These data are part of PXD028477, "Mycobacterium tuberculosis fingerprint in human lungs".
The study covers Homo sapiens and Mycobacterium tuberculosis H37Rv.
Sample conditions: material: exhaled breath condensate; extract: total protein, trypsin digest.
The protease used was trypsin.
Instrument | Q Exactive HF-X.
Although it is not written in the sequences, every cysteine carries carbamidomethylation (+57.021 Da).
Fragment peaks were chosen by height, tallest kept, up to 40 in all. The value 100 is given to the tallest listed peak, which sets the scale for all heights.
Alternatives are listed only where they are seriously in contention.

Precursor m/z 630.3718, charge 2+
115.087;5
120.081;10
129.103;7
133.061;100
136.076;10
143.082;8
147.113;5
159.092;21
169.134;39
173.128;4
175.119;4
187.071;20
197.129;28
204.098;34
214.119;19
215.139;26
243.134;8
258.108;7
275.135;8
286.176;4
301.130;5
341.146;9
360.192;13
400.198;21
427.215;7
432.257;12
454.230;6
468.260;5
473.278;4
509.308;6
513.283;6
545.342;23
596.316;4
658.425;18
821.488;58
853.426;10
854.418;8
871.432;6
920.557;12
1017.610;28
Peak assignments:
136.076 imm(Y)
175.119 y1
215.139 a2
243.134 b2
360.192 internal PVY
432.257 y4
473.278 internal LPVY
509.308 y9++
545.342 y5
658.425 y6
821.488 y7
920.557 y8
1017.610 y9
Leading candidate: ELPVYIISIGR
P(correct): 99%
Modified residues: none; Chemical formula: C59H98N14O16; Theoretical neutral mass: 1258.7285 Da; Cleavages seen: 7 of 10; Protein: Phenylalanine--tRNA ligase alpha subunit (pheS, P9WFU3)